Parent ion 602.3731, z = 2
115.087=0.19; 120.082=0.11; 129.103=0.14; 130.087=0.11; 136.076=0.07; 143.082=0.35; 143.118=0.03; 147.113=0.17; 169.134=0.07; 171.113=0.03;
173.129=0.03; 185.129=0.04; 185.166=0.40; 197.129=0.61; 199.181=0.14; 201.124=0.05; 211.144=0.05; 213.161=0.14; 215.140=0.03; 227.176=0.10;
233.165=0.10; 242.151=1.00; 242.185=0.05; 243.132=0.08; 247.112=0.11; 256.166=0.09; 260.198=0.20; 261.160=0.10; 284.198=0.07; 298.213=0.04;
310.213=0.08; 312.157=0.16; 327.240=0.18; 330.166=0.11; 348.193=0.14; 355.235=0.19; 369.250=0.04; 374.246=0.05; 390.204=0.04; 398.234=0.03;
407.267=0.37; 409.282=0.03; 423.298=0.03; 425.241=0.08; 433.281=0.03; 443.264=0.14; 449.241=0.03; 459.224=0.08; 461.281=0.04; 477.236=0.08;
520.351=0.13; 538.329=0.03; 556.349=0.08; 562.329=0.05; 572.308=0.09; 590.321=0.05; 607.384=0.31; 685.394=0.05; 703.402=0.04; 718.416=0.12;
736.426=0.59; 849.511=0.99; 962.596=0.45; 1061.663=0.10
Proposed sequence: AAVILESIFLK
Assignment confidence: 0.99
Formula: C58H98N12O15 | Calculated monoisotopic mass: 1202.7275 Da | Mass error: +3.5 ppm | Backbone bonds with an ion: 9 of 10 | Protein: Tyrosine-protein kinase BTK (BTK, Q06187) | Protein positions: 2-12 | Taxon: Homo sapiens | Neutral mass: 1202.732 Da | Order not fixed by the main ion series: none
Explained peaks: 115.087 = a2, 120.082 = F immonium, 129.103 = y1-18, 130.087 = y1-17, 143.082 = b2, 143.118 = int(AV-28), 147.113 = y1, 171.113 = int(AV), 173.129 = int(SI-28), 185.166 = int(VI-28), 199.181 = int(IL-28), 201.124 = int(SI), 213.161 = int(VI), 215.140 = int(LE-28), 227.176 = int(IL), 233.165 = int(IF-28), 242.151 = b3, 242.185 = y2-18, 243.132 = int(LE), 260.198 = y2, 261.160 = int(IF), 284.198 = int(AVI), 312.157 = int(LES-18), 327.240 = a4, 330.166 = int(LES), 348.193 = int(SIF), 355.235 = b4, 374.246 = int(IFL), 407.267 = y3, 461.281 = int(SIFL), 477.236 = int(ESIF), 520.351 = y4, 607.384 = y5, 718.416 = y6-18, 736.426 = y6, 849.511 = y7, 962.596 = y8, 1061.663 = y9

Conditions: The specimen is from Homo sapiens. The peptides result from digestion with trypsin. Fragmented using HCD.